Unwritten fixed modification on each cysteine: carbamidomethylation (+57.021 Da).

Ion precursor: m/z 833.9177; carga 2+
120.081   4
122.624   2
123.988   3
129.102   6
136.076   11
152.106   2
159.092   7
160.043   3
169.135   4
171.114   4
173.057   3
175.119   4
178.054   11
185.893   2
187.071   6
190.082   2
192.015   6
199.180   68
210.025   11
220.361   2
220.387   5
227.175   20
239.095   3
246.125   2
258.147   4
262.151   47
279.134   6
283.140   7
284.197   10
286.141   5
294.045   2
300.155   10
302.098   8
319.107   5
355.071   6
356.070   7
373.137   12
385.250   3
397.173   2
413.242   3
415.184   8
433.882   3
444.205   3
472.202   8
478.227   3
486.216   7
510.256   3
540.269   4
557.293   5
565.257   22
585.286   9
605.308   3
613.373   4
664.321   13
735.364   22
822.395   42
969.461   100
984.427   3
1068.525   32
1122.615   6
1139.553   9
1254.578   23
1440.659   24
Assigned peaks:
* 175.119 = y1
* 262.151 = y2
* 478.227 = y4
* 565.257 = y5
* 664.321 = y6
* 735.364 = y7
* 822.395 = y8
* 969.461 = y9
* 1068.525 = y10
* 1139.553 = y11
* 1254.578 = y12
* 1440.659 = y14
* 227.175 = b2
* 284.197 = b3
* 413.242 = b4
* 510.256 = b5-H2O
* 199.180 = a2
* 171.114 = int(IG)
* 187.071 = int(GE)
* 286.141 = int(DAV)
* 300.155 = int(IGE)
* 302.098 = int(GED)
* 373.137 = int(GEDA)
* 415.184 = int(IGED)
* 120.081 = imm F
Candidates:
1. LIGEDAVFSAVSTDSR [near certain, 99%]
Mods: none
Formula: C71H115N19O27
Mass error: -0.1 ppm
Share of listed intensity explained: 73%
Bond coverage: 13 of 15
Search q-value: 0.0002
Order not shown by the fragments: T13-D14

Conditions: Digestion was done with trypsin. Acquisition instrument: Orbitrap Fusion. The software merged each recognised isotope cluster into one peak at charge 1.